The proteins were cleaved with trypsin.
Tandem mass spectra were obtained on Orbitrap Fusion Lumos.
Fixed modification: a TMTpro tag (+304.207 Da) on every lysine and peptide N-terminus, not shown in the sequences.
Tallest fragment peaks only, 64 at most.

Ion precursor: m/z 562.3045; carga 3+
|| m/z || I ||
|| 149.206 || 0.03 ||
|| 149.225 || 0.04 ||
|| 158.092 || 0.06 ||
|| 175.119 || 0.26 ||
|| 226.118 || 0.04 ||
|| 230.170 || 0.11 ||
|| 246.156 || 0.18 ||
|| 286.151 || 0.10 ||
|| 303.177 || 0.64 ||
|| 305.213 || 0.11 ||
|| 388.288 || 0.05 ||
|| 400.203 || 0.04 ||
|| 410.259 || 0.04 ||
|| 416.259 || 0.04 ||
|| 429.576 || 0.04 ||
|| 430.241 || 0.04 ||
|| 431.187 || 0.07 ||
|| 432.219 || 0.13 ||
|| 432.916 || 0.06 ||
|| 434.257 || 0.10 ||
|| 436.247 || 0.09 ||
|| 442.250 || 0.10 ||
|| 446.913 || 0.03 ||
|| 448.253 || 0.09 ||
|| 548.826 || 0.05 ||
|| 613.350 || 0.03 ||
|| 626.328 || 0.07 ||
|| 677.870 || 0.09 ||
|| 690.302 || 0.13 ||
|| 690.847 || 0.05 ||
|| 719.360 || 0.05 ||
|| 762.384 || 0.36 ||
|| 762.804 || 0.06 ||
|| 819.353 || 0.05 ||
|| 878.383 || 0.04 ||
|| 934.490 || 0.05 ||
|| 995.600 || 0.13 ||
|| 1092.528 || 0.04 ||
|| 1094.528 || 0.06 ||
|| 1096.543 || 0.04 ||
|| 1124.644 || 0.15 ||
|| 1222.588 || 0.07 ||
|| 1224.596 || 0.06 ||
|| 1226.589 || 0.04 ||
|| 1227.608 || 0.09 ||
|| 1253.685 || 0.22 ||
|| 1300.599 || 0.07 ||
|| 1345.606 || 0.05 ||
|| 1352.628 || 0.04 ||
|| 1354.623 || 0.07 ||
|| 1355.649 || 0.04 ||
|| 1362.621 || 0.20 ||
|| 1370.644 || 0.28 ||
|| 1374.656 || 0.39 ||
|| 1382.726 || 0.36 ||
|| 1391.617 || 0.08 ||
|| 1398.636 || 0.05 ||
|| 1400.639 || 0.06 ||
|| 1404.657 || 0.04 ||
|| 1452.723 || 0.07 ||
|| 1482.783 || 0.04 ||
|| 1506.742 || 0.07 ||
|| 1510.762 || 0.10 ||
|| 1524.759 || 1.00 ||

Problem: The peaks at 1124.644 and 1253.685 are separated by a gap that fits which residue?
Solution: Difference 129.041, in line with glutamate (E) (residue mass 129.043).

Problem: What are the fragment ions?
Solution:
  158.092 y1-17
  175.119 y1
  286.151 y2-17
  303.177 y2
  305.213 tag ion
  432.219 y3
  434.257 b1
  626.328 y7^2
  690.302 y5
  819.353 y6
  995.600 b3
  1124.644 b4
  1253.685 b5
  1382.726 b6

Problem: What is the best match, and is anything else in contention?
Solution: EKEEEEQR [confident, 99%]